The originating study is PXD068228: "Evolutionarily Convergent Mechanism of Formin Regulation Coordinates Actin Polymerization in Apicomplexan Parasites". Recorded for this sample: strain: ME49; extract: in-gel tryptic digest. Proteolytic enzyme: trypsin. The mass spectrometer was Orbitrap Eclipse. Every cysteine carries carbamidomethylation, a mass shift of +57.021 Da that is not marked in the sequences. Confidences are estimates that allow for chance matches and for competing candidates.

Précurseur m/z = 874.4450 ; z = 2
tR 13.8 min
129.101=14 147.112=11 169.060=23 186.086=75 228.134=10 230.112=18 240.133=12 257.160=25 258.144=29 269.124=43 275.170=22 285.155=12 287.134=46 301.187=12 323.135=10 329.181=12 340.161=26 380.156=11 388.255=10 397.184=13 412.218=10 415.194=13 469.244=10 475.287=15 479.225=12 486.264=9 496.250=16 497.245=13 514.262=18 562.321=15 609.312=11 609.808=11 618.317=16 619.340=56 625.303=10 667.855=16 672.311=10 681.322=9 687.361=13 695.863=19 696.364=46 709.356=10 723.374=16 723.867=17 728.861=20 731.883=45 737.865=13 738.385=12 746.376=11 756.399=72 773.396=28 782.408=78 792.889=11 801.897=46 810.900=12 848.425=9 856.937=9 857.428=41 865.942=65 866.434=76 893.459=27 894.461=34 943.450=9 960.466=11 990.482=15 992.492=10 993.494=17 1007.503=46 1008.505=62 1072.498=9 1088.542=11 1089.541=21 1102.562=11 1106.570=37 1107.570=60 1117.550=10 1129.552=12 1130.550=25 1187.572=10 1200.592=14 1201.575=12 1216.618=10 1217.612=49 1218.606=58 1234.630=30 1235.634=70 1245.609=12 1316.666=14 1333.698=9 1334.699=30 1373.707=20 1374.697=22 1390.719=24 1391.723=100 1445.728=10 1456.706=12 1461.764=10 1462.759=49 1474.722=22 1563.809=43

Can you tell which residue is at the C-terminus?
Lysine, K.

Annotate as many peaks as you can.
129.101 y1-H2O, 147.112 y1, 169.060 b2-NH3, 186.086 b2, 228.134 VQ internal, 230.112 QT internal, 257.160 y2-H2O, 258.144 y2-NH3, 269.124 b3-H2O, 275.170 y2, 285.155 GVQ internal, 287.134 b3, 329.181 SLQ internal, 340.161 b4-H2O, 388.255 y3, 397.184 b5-H2O, 415.194 b5, 475.287 y4, 486.264 a6, 496.250 b6-H2O, 514.262 b6, 562.321 y5, 619.340 y6, 672.311 b14-NH3++, 695.863 y13++, 723.374 b8-H2O, 738.385 y7-H2O, 756.399 y7, 773.396 y15-NH3++, 893.459 y8, 990.482 y9-NH3, 992.492 b10, 1007.503 y9, 1089.541 y10-NH3, 1106.570 y10, 1129.552 b11, 1216.618 y11-H2O, 1217.612 y11-NH3, 1218.606 y11-NH3 isotope, 1234.630 y11, 1316.666 y12-NH3, 1333.698 y12, 1390.719 y13, 1456.706 b15-NH3, 1461.764 y14

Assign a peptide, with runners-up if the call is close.
GQTAGVQVNHHGSSLQK, firm

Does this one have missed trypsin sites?
Zero missed sites.

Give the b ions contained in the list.
b2, b3, b5, b6, b10 and b11.